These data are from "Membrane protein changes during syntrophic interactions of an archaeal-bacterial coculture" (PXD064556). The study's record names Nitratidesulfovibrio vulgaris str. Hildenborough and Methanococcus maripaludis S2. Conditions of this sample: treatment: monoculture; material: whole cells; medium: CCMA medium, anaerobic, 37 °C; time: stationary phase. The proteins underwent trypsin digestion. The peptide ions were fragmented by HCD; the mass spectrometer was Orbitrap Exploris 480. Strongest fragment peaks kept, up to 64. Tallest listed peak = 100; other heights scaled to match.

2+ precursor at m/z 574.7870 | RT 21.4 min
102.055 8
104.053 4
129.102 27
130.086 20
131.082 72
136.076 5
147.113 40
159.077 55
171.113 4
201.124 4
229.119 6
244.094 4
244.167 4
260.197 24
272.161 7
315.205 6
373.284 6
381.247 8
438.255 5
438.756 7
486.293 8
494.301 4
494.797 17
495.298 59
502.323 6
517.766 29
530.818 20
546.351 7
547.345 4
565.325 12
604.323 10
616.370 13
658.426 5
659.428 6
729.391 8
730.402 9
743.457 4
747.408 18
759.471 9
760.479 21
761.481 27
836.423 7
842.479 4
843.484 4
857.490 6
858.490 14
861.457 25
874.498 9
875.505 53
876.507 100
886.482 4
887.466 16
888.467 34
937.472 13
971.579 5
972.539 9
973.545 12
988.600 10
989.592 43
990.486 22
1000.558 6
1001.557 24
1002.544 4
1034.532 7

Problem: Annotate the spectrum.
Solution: 147.113 [y1 +K], 260.197 [y2 +I], 373.284 [y3 +L], 502.323 [y4 +E], 616.370 [y5 +N], 747.408 [y6 +M], 861.457 [y7 +N], 990.486 [y8 +E], 159.077 [b2 +SA], 129.102 [y1-H2O], 130.086 [y1-NH3], 729.391 [y6-H2O], 131.082 [a2], 102.055 [imm(E)], 104.053 [imm(M)]

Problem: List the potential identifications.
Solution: SAENMNELIK
Probability correct: 99%
Further peaks fit a co-eluting peptide: SAIDTIREIK (2+, m/z 573.33): 272.161 [b3], 658.426 [y5], 759.471 [y6], 874.498 [y7]